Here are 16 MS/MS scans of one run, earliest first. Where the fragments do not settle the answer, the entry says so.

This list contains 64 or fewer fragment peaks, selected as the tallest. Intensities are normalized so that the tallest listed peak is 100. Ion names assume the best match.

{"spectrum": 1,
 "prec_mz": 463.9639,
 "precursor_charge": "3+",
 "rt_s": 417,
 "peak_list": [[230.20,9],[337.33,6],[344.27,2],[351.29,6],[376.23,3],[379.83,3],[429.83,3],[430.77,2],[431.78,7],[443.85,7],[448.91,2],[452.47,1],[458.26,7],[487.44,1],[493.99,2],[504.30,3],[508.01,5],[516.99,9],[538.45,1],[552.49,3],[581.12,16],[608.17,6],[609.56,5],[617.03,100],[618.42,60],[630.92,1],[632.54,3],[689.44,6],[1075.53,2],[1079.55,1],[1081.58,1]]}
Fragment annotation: 376.23 (y1), 504.30 (y2), 632.54 (y3), 689.44 (y4), 552.49 (y6^2+), 351.29 (b3^2+), 379.83 (b4^2+), 443.85 (b5^2+), 508.01 (b6^2+), 458.26 (precursor-18^3+)
Sequence: [+229.1629]-GK[+229.1629]GGQQK[+229.1629] [0.90]
Formula: C52[13C]12H111N14[15N]3O16
Mass error: -0.7 ppm
Share of listed intensity explained: 16%

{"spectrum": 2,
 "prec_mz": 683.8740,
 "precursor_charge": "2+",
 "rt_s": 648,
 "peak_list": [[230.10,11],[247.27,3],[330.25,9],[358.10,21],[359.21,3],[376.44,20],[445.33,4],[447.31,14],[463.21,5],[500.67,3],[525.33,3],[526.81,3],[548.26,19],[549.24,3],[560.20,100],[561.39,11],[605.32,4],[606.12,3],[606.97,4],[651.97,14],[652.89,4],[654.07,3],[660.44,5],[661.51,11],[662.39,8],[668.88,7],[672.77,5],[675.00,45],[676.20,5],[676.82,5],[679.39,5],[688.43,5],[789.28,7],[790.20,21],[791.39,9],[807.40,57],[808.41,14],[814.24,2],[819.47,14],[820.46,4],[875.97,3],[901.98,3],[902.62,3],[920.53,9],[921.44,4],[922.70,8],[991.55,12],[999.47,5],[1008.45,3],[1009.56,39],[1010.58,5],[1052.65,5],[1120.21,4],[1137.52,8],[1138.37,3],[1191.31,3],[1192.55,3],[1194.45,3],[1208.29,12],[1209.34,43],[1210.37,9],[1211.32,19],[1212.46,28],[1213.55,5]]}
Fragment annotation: 376.44 (y1), 447.31 (y2), 548.26 (y3), 679.39 (y4), 807.40 (y5), 922.70 (y6), 1009.56 (y7), 358.10 (b1), 445.33 (b2), 560.20 (b3), 688.43 (b4), 819.47 (b5), 920.53 (b6), 991.55 (b7), 661.51 (y4-18), 330.25 (a1), 660.44 (a4), 675.00 (precursor-18^2+), 549.24 (y3 M+1), 561.39 (b3 M+1), 808.41 (y5 M+1), 820.46 (b5 M+1), 921.44 (b6 M+1), 1010.58 (y7 M+1)
Sequence: [+229.1629]-QSDQMTAK[+229.1629] [0.99]
Formula: C51[13C]8H101N13[15N]2O19S
Mass error: +0.5 ppm
Share of listed intensity explained: 60%

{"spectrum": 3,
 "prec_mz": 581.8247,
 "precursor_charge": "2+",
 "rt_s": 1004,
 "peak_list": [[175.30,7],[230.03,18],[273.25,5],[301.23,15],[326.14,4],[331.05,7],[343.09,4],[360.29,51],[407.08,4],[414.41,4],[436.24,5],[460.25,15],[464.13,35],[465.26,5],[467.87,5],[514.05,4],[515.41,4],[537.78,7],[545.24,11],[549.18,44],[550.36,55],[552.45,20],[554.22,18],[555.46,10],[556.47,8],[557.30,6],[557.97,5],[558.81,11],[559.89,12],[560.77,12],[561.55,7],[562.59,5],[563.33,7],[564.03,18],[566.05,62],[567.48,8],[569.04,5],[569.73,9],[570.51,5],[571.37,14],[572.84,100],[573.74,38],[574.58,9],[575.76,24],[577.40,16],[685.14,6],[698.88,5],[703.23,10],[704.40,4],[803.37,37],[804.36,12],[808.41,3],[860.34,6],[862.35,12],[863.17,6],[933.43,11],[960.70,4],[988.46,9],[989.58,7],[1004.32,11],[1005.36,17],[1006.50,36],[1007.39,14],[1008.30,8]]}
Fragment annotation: 360.29 (y3), 862.35 (y7), 301.23 (b1), 464.13 (b2), 577.40 (b3), 803.37 (b5), 860.34 (b6), 988.46 (b7), 343.09 (y3-17), 273.25 (a1), 436.24 (a2), 549.18 (a3), 572.84 (precursor-18^2+), 465.26 (b2 M+1), 804.36 (b5 M+1), 863.17 (y7 M+1), 989.58 (b7 M+1)
Sequence: [+229.1629]-AYIPEGQR [0.95]
Formula: C49[13C]4H84N13[15N]O15
Mass error: +0.3 ppm
Share of listed intensity explained: 39%

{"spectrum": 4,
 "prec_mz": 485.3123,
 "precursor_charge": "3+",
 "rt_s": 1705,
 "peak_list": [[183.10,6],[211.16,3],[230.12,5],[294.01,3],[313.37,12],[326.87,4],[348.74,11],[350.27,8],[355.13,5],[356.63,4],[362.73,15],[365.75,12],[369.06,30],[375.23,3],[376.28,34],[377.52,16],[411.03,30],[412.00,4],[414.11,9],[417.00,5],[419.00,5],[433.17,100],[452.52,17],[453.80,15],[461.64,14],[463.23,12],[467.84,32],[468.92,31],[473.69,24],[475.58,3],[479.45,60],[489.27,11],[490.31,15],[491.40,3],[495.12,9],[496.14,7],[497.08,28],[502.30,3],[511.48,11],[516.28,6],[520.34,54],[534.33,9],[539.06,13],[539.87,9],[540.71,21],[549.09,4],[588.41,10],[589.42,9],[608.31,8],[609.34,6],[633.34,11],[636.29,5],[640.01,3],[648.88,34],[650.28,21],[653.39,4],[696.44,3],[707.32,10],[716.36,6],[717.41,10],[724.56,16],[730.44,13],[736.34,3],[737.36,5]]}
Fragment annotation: 376.28 (y1), 433.17 (y2), 520.34 (y3), 633.34 (y4), 730.44 (y5), 365.75 (y5^2+), 653.39 (b4), 724.56 (b5), 362.73 (b5^2+), 411.03 (b6^2+), 467.84 (b7^2+), 511.48 (b8^2+), 479.45 (precursor-18^3+)
Sequence: [+229.1629]-RPAVAPLSGK[+229.1629] [0.99]
Formula: C60[13C]8H118N16[15N]2O16
Mass error: -2.2 ppm
Share of listed intensity explained: 43%

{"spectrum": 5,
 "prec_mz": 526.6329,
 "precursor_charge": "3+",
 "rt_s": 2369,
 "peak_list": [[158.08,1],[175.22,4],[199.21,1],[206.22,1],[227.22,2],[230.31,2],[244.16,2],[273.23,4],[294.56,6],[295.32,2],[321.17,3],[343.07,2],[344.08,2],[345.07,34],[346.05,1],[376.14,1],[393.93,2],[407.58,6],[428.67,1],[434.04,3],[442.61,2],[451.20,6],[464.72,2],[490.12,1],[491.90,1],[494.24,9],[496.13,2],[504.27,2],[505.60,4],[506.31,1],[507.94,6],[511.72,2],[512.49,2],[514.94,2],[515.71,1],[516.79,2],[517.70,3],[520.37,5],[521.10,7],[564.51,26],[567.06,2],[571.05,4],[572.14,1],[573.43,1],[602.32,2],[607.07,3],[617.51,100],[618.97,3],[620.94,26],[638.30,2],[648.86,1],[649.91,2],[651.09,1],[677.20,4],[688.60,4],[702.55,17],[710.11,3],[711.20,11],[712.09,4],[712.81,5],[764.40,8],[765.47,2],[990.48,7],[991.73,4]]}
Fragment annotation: 175.22 (y1), 764.40 (y6), 990.48 (y8), 617.51 (y10^2+), 345.07 (b1), 294.56 (b3^2+), 407.58 (b5^2+), 507.94 (b7^2+), 620.94 (b9^2+), 702.55 (b10^2+), 321.17 (y2-17), 564.51 (b8^2+ or y4), 765.47 (y6 M+1)
Sequence: [+229.1629]-DSRPESIIIYR [0.99]
Formula: C67[13C]4H117N18[15N]O21
Mass error: -0.5 ppm
Share of listed intensity explained: 64%

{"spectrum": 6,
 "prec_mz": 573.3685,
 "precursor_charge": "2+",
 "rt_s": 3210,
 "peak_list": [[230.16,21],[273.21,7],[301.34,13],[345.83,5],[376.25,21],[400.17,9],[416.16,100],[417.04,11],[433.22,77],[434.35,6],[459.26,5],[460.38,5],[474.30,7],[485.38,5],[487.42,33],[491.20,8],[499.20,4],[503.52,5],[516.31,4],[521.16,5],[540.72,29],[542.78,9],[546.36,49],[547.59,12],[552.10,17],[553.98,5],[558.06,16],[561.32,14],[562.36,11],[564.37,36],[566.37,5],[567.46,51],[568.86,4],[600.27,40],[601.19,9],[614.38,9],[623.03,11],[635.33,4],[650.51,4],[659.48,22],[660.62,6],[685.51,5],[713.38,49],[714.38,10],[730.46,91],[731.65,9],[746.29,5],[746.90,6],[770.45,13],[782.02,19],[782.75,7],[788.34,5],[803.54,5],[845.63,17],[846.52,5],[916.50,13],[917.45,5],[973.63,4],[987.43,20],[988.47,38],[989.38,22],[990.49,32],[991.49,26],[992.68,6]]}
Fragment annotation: 376.25 (y1), 433.22 (y2), 546.36 (y3), 659.48 (y4), 730.46 (y5), 845.63 (y6), 416.16 (b2), 487.42 (b3), 600.27 (b4), 713.38 (b5), 770.45 (b6), 273.21 (a1), 459.26 (a3), 685.51 (a5), 564.37 (precursor-18^2+), 417.04 (b2 M+1), 434.35 (y2 M+1), 601.19 (b4 M+1), 660.62 (y4 M+1), 714.38 (b5 M+1), 731.65 (y5 M+1), 846.52 (y6 M+1)
Sequence: [+229.1629]-ADALLGK[+229.1629] [0.99]
Formula: C46[13C]8H94N10[15N]2O14
Mass error: +0.3 ppm
Share of listed intensity explained: 55%

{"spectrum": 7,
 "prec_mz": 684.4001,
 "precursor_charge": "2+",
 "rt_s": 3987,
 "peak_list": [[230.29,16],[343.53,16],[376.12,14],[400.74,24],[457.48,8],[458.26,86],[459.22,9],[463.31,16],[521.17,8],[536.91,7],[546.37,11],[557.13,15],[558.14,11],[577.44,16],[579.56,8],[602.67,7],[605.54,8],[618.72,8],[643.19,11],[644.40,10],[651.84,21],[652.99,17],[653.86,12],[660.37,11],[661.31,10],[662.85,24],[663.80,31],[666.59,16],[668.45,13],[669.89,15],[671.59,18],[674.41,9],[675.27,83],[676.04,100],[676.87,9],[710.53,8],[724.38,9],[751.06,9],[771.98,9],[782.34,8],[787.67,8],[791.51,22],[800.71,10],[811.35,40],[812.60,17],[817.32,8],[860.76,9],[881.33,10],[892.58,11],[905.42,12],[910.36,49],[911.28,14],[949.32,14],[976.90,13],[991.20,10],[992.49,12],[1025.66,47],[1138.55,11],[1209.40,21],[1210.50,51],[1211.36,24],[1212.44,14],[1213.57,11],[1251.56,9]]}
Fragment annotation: 376.12 (y1), 463.31 (y2), 577.44 (y3), 724.38 (y4), 811.35 (y5), 910.36 (y6), 1025.66 (y7), 458.26 (b2), 557.13 (b3), 791.51 (b5), 905.42 (b6), 992.49 (b7), 892.58 (y6-18), 675.27 (precursor-18^2+), 459.22 (b2 M+1), 911.28 (y6 M+1)
Sequence: [+229.1629]-IDVSFNSK[+229.1629] [0.99]
Formula: C56[13C]8H104N12[15N]2O18
Mass error: -0.4 ppm
Share of listed intensity explained: 38%

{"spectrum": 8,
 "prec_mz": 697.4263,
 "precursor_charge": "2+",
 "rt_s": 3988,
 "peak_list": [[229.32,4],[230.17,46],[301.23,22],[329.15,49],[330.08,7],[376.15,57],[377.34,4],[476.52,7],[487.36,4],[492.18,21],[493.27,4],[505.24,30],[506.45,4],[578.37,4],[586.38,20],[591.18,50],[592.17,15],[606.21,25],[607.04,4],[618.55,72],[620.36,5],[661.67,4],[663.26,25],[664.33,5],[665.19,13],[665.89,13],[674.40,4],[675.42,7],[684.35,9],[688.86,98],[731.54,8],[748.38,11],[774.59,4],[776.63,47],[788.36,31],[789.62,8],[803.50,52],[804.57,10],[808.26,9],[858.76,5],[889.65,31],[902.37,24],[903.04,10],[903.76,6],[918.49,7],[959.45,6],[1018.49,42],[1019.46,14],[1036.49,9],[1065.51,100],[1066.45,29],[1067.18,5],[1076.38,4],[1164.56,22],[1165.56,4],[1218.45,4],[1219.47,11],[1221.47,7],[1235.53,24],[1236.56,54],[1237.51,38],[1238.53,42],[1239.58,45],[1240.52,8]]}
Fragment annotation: 376.15 (y1), 505.24 (y2), 731.54 (y4), 788.36 (y5), 902.37 (y6), 1065.51 (y7), 329.15 (b1), 492.18 (b2), 606.21 (b3), 663.26 (b4), 1018.49 (b7), 301.23 (a1), 578.37 (a3), 748.38 (a5), 377.34 (y1 M+1), 493.27 (b2 M+1), 607.04 (b3 M+1), 664.33 (b4 M+1), 1019.46 (b7 M+1), 1066.45 (y7 M+1)
Sequence: [+229.1629]-VYNGILEK[+229.1629] [0.99]
Formula: C59[13C]8H110N12[15N]2O17
Mass error: -0.1 ppm
Share of listed intensity explained: 37%

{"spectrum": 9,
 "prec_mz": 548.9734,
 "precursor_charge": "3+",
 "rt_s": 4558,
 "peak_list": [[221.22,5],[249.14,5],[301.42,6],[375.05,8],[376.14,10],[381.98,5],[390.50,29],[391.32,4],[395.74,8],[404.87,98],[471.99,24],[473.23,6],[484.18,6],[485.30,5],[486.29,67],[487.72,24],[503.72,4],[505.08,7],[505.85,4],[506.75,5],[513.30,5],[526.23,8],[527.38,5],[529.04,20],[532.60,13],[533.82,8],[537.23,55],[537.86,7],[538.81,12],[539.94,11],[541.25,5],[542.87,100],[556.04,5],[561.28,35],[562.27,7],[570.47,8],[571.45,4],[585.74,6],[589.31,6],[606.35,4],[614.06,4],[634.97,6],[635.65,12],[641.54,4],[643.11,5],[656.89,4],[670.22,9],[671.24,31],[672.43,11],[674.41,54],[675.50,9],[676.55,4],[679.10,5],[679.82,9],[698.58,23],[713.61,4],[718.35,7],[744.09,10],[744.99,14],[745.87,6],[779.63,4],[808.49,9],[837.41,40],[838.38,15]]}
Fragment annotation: 375.05 (y3), 561.28 (y4), 674.41 (y5), 837.41 (y6), 487.72 (y7^2+), 671.24 (b4), 808.49 (b5), 404.87 (b5^2+), 486.29 (b6^2+), 542.87 (b7^2+), 635.65 (b8^2+), 679.82 (b9^2+), 670.22 (b9-18^2+), 562.27 (y4 M+1), 672.43 (b4 M+1), 675.50 (y5 M+1), 838.38 (y6 M+1)
Sequence: [+229.1629]-ALQEHYIWSLR [0.99]
Formula: C74[13C]4H118N19[15N]O19
Mass error: -0.2 ppm
Share of listed intensity explained: 57%

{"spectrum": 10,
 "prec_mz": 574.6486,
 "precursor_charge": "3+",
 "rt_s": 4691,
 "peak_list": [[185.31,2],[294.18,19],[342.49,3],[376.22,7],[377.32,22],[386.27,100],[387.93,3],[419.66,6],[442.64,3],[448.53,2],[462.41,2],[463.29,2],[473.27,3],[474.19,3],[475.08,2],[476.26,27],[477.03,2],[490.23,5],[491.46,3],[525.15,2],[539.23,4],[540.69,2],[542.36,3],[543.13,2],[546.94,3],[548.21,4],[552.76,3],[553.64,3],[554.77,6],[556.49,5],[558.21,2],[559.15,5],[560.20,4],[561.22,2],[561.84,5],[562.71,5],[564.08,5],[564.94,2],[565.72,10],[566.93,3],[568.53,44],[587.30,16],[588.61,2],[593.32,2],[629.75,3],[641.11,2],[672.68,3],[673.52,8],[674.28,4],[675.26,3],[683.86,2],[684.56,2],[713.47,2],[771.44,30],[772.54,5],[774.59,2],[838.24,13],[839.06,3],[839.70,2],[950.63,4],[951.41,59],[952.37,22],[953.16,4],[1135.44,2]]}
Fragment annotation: 376.22 (y1), 490.23 (y2), 587.30 (y3), 294.18 (y3^2+), 771.44 (y5), 386.27 (y5^2+), 442.64 (y6^2+), 838.24 (b5), 419.66 (b5^2+), 951.41 (b6), 476.26 (b6^2+), 1135.44 (b8), 673.52 (b10^2+), 473.27 (y2-17), 377.32 (y5-18^2+), 772.54 (y5 M+1), 839.06 (b5 M+1), 952.37 (b6 M+1)
Sequence: [+229.1629]-GIC[+57.0215]DYLPSPNK[+229.1629] [0.99]
Formula: C71[13C]8H126N16[15N]2O22S
Mass error: +0.9 ppm
Share of listed intensity explained: 66%

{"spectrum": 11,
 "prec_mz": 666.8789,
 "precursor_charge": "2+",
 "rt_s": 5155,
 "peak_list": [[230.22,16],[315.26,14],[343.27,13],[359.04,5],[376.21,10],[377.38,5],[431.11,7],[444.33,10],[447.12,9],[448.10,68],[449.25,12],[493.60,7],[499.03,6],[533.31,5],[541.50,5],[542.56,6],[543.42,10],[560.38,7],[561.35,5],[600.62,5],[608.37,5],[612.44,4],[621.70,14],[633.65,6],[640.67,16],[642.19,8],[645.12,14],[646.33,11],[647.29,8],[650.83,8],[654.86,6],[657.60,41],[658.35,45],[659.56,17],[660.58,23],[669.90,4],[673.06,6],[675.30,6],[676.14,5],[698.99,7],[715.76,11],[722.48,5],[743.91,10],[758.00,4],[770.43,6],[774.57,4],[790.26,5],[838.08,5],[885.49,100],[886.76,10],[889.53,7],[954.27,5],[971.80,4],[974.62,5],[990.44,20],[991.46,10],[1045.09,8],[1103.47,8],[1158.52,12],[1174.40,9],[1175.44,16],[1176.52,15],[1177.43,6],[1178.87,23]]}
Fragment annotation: 448.10 (y3), 790.26 (y6), 889.53 (y7), 990.44 (y8), 343.27 (b1), 444.33 (b2), 543.42 (b3), 770.43 (b5), 885.49 (b6), 1158.52 (b8), 431.11 (y3-17), 315.26 (a1), 449.25 (y3 M+1), 991.46 (y8 M+1)
Sequence: [+229.1629]-LTVNLDC[+57.0215]IR [0.50]; else [+229.1629]-LTVNLDC[+57.0215]LR [0.50]
The sequence fits with Ile and with Leu.

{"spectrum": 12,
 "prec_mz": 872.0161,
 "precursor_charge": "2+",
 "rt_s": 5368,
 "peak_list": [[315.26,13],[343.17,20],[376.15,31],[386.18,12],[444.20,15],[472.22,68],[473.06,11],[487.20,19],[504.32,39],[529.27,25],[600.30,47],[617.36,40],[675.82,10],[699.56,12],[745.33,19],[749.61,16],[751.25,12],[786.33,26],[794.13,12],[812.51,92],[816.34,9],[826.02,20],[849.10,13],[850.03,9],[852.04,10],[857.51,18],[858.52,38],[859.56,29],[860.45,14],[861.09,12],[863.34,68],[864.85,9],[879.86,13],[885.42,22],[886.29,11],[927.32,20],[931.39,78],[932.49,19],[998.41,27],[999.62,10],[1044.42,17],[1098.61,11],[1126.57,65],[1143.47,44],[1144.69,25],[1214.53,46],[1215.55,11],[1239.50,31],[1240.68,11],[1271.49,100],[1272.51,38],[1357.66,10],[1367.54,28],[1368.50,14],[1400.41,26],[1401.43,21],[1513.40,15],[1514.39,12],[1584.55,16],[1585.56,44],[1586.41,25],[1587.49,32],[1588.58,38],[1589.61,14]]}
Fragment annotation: 376.15 (y1), 504.32 (y2), 617.36 (y3), 745.33 (y4), 858.52 (y5), 1214.53 (y8), 1271.49 (y9), 1400.41 (y10), 343.17 (b1), 472.22 (b2), 529.27 (b3), 786.33 (b5), 885.42 (b6), 998.41 (b7), 1126.57 (b8), 1239.50 (b9), 1367.54 (b10), 487.20 (y2-17), 315.26 (a1), 444.20 (a2), 863.34 (precursor-18^2+), 473.06 (b2 M+1), 886.29 (b6 M+1), 1215.55 (y8 M+1), 1240.68 (b9 M+1), 1272.51 (y9 M+1), 1368.50 (b10 M+1), 1401.43 (y10 M+1)
Sequence: [+229.1629]-LEGPC[+57.0215]VLQIQK[+229.1629] [0.99]
Formula: C72[13C]8H137N17[15N]2O21S
Mass error: +0.6 ppm
Share of listed intensity explained: 52%

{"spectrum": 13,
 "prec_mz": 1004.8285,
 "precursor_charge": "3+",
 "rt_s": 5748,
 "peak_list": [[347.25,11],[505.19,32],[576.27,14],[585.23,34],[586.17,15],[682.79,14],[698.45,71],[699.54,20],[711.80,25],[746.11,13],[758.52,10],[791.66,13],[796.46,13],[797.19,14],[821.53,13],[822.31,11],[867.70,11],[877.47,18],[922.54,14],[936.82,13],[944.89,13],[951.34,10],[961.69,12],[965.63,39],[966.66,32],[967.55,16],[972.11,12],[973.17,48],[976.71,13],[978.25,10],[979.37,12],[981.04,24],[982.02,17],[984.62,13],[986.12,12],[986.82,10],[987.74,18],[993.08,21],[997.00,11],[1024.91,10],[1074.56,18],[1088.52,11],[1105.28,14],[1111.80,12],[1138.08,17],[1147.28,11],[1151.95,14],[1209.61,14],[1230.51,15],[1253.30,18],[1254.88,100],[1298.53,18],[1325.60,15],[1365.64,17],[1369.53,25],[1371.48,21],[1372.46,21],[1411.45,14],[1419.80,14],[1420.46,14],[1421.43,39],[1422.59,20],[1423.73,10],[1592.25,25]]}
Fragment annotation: 347.25 (y3), 505.19 (y5), 576.27 (y6), 682.79 (y13^2+), 1421.43 (y14), 711.80 (y14^2+), 821.53 (y16^2+), 1024.91 (y20^2+), 585.23 (b4), 698.45 (b5), 965.63 (b8), 1371.48 (b12), 796.46 (b14^2+), 1111.80 (b20^2+), 1254.88 (b23^2+), 1298.53 (b24^2+), 1369.53 (b26^2+), 1419.80 (b27^2+), 922.54 (y9 or y18-18^2+), 586.17 (b4 M+1), 699.54 (b5 M+1), 1372.46 (b12 M+1), 1422.59 (y14 M+1)
Sequence: [+229.1629]-NAAVLPAVGEGYGYGPESEMSQASAATR [0.90]
Formula: C126[13C]4H203N34[15N]O45S
Mass error: +4.6 ppm
Share of listed intensity explained: 48%

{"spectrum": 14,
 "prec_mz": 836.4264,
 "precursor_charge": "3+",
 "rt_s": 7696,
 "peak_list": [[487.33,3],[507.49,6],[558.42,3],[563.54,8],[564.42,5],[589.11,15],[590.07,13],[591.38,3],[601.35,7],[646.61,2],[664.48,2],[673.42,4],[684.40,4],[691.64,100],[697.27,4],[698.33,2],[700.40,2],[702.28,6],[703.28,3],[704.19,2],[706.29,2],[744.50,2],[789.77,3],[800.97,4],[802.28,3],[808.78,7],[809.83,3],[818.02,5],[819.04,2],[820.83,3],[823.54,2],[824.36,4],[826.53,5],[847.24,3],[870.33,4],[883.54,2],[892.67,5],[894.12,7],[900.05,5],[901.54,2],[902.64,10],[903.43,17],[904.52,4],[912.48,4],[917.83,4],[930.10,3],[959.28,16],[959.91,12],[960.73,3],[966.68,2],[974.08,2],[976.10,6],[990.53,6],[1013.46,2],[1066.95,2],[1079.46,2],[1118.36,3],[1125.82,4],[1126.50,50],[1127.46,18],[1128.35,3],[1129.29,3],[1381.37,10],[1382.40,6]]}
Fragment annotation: 1381.37 (y13), 691.64 (y13^2+), 601.35 (b3), 1013.46 (b7), 1126.50 (b8), 903.43 (b15-18^2+), 1127.46 (b8 M+1), 1382.40 (y13 M+1)
Sequence: [+229.1629]-EELPSDLLPPTSSPMPSPMPR [0.85]
Formula: C107[13C]4H180N25[15N]O35S2
Mass error: -3.1 ppm
Share of listed intensity explained: 46%

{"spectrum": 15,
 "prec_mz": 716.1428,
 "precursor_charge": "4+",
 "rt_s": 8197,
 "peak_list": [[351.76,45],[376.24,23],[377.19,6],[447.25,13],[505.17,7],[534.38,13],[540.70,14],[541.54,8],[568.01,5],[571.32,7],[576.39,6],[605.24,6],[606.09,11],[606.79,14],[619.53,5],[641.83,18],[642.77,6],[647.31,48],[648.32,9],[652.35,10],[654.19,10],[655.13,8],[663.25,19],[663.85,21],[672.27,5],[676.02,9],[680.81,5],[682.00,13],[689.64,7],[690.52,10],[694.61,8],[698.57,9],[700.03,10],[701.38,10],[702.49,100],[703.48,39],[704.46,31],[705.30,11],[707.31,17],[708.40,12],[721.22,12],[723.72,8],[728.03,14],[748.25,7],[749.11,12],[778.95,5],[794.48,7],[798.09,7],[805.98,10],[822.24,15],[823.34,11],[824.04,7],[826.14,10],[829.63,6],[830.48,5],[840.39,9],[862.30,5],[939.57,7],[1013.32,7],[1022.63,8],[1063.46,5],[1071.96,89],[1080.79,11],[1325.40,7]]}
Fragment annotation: 376.24 (y1), 447.25 (y2), 534.38 (y3), 605.24 (y4), 702.49 (y5), 351.76 (y5^2+), 826.14 (y14^2+), 576.39 (b3), 647.31 (b4), 728.03 (b12^2+), 1080.79 (b19^2+), 377.19 (y1 M+1), 648.32 (b4 M+1), 703.48 (y5 M+1)
Sequence: [+229.1629]-VC[+57.0215]SAAPPSVLNETGFSLTVPASAK[+229.1629] [0.90]
Formula: C121[13C]8H211N29[15N]2O39S
Mass error: +0.4 ppm
Share of listed intensity explained: 38%

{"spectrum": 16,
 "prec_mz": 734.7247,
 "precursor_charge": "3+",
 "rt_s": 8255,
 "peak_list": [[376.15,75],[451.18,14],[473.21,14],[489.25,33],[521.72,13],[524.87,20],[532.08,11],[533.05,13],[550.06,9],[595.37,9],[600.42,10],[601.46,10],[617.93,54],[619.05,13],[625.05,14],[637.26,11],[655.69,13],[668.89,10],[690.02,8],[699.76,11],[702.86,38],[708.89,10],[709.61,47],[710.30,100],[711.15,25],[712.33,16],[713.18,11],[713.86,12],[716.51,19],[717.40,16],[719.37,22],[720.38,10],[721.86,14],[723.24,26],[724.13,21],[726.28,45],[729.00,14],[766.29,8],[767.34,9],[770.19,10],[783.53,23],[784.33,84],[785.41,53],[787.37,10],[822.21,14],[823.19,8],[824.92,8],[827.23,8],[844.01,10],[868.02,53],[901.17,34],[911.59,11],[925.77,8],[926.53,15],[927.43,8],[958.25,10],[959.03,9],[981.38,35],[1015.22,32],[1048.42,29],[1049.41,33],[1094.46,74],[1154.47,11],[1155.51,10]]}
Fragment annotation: 451.18 (y3), 637.26 (y5), 1048.42 (y8), 524.87 (y8^2+), 710.30 (y11^2+), 784.33 (b6), 1154.47 (b9), 783.53 (b12^2+), 827.23 (b13^2+), 958.25 (b15^2+), 729.00 (precursor-18^3+), 785.41 (b6 M+1)
Sequence: [+229.1629]-SLPEGAPC[+57.0215]LPQWSVYIR [0.90]
Formula: C98[13C]4H157N24[15N]O27S
Mass error: +0.8 ppm
Share of listed intensity explained: 26%

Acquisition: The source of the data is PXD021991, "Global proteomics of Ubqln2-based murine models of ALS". Organisms in this study: Homo sapiens and Mus musculus. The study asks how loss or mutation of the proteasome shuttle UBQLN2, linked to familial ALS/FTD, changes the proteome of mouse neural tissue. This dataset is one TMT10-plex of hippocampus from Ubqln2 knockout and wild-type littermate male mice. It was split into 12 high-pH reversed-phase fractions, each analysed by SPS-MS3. Recorded for this sample: material: hippocampus; tmt channels: Ubqln2 knockout and wild type littermates mixed; method: TMT10-plex SPS-MS3, Orbitrap Fusion; fraction: 1. Digestion of the proteins employed trypsin. Fragmentation = CID. Fragments were measured at unit resolution, so match them within 0.5 m/z.